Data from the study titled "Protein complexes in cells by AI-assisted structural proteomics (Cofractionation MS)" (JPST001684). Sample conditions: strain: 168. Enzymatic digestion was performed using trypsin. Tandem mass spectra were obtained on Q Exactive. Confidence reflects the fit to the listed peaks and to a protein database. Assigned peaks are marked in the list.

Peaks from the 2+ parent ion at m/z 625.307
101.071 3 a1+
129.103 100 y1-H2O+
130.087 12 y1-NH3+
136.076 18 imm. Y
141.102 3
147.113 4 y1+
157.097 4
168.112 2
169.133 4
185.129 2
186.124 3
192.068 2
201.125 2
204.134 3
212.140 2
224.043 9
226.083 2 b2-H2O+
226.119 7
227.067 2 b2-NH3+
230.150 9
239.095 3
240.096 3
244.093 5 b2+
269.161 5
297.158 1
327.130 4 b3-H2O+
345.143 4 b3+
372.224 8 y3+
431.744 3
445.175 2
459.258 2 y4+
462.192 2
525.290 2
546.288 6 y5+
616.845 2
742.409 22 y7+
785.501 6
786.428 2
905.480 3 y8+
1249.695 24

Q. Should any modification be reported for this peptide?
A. No, nothing to report.

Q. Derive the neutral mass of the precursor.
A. It is 1248.599 Da, since (m/z − 1.00728) × 2 gives that value.

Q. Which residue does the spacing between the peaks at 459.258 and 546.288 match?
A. gap=87.030; residue=serine (S); residue mass=87.032

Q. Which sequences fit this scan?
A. QDTYPVSSPQK [firm]

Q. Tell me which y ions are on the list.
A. y1, y3, y4, y5, y7 and y8.

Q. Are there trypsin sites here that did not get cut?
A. No.

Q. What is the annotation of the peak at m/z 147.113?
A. Identity of m/z 147.113: y1+ - the last residue (K), charge 1+.